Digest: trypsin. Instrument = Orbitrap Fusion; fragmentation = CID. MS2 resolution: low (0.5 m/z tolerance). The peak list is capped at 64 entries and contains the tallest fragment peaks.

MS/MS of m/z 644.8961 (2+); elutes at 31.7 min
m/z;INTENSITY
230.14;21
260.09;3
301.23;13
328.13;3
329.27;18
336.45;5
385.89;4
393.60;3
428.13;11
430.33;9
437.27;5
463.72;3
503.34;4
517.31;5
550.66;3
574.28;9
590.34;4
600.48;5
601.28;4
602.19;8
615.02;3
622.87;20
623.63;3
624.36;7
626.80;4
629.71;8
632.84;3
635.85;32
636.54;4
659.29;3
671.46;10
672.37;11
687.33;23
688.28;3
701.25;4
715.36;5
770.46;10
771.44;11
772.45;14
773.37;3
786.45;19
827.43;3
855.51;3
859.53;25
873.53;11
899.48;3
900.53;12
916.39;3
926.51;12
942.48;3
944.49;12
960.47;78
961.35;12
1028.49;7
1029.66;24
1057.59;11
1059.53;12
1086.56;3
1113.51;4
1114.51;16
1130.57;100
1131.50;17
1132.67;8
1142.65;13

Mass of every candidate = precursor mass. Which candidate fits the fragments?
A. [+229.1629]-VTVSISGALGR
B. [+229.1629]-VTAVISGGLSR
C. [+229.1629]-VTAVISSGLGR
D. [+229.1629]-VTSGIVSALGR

Option D, [+229.1629]-VTSGIVSALGR.

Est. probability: 0.99
Labelled peaks: 301.23 -> a1, 328.13 -> y3-NH3, 329.27 -> b1, 430.33 -> b2 or y9++, 503.34 -> y5, 517.31 -> b3, 574.28 -> b4, 635.85 -> p-H2O++, 687.33 -> b5, 688.28 -> b5 isotope, 715.36 -> y7, 772.45 -> y8, 773.37 -> y8 isotope, 786.45 -> b6, 855.51 -> b7-H2O, 859.53 -> y9, 873.53 -> b7, 926.51 -> b8-H2O, 942.48 -> y10-H2O, 944.49 -> b8, 960.47 -> y10, 961.35 -> y10 isotope, 1057.59 -> b9, 1114.51 -> b10